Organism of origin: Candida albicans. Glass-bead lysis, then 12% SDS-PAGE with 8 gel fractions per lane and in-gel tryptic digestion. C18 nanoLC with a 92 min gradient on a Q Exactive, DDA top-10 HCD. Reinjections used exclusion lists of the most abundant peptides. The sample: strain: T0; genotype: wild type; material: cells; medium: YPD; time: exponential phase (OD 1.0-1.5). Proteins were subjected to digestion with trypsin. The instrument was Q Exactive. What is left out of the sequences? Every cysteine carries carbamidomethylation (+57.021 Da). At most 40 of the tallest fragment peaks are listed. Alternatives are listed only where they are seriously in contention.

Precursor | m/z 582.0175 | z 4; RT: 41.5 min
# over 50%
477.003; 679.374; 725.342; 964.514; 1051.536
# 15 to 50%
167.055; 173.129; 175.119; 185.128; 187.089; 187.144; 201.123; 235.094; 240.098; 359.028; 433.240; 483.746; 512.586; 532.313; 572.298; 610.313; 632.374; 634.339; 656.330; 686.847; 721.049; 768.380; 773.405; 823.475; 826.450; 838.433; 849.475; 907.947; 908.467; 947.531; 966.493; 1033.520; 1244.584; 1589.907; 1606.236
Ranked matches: {"MMM[Oxidation]TSGQAVKYDGALDCFRK": "45%", "M[Oxidation]MMTSGQAVKYDGALDCFRK": "25%", "MM[Oxidation]MTSGQAVKYDGALDCFRK": "15%"}
Positional isomers that this scan does not fully resolve.
Measured neutral mass: 2324.041 Da
Identified fragments (best match): 725.342 (y5); 907.947 (y16 2+); 686.847 (y11 2+); 610.313 (y4); 235.094 (a2); 966.493 (y8); 1244.584 (y10); 838.433 (y6); 483.746 (y8 2+)